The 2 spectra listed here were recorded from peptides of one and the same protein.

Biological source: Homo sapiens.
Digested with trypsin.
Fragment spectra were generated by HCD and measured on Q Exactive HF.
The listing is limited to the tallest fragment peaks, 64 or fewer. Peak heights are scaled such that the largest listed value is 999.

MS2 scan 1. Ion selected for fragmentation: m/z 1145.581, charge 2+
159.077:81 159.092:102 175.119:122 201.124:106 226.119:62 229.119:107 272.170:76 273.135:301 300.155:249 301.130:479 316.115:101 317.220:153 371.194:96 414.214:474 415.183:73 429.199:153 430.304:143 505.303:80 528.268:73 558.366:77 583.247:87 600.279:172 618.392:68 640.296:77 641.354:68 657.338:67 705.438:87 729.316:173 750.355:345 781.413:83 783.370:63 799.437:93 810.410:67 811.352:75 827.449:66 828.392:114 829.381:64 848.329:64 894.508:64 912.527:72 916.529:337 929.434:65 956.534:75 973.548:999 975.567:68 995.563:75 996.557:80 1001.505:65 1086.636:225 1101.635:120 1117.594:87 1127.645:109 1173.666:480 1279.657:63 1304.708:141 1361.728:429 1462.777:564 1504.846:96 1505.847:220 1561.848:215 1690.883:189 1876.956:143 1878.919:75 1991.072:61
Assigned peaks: 317.220 y3, 430.304 y4, 558.366 y5, 705.438 y6, 916.529 y8, 973.548 y9, 1086.636 y10, 1173.666 y11, 1304.708 y12, 1361.728 y13, 1462.777 y14, 1561.848 y15, 1690.883 y16, 1876.956 y17, 301.130 b2, 414.214 b3, 600.279 b4, 729.316 b5, 828.392 b6, 929.434 b7, 583.247 b4-NH3, 273.135 a2, 159.077 int(TG), 201.124 int(VT), 229.119 int(EV), 300.155 int(IE[Carbamidomethyl]), 316.115 int(E[Carbamidomethyl]E), 415.183 int(E[Carbamidomethyl]EV), 429.199 int(IE[Carbamidomethyl]E), 528.268 int(IE[Carbamidomethyl]EV), 657.338 int(PNFQLG), 159.092 imm W
Best match: NWIE[Carbamidomethyl]EVTGMSIGPNFQLGLK
Estimated probability: 0.90

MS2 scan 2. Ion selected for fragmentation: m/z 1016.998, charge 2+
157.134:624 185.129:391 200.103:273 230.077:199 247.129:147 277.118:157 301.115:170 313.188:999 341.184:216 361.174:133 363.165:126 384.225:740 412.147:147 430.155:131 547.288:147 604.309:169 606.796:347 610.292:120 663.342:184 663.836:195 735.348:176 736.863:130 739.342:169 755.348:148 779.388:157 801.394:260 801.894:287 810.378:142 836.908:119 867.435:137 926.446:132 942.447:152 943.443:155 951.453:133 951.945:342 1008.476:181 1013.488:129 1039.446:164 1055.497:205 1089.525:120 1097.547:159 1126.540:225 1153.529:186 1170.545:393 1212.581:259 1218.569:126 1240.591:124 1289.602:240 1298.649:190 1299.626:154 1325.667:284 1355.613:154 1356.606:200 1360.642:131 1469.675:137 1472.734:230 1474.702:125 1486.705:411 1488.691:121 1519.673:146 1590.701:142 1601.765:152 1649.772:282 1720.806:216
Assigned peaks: 247.129 y2, 361.174 y3, 1170.545 y10, 1298.649 y11, 1486.705 y13, 1649.772 y14, 1720.806 y15, 185.129 b2, 313.188 b3, 384.225 b4, 547.288 b5, 604.309 b6, 735.348 b7, 1097.547 b10, 1212.581 b11, 606.796 b11²⁺, 1325.667 b12, 663.342 b12²⁺, 1472.734 b13, 736.863 b13²⁺, 1601.765 b14, 801.394 b14²⁺, 836.908 b15²⁺, 951.453 b17²⁺, 1055.497 y9-H2O, 1153.529 y10-NH3, 1469.675 y13-NH3, 942.447 b17-H2O²⁺, 157.134 a2, 1008.476 precursor-NH3²⁺, 200.103 int(QA), 230.077 int(ND), 277.118 int(FE), 301.115 int(AND), 363.165 int(QAY), 430.155 int(EAND), 739.342 int(PHDIFE), 801.894 b14²⁺ 13C
Best match: AIQAYGMKPHDIFEANDL
Estimated probability: 0.99

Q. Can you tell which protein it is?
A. Calponin-3 (CNN3, Q15417).

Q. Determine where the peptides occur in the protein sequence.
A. NWIEEVTGMSIGPNFQLGLK (34-53), AIQAYGMKPHDIFEANDL (92-109).

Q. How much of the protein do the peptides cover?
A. 38/329 residues (12%).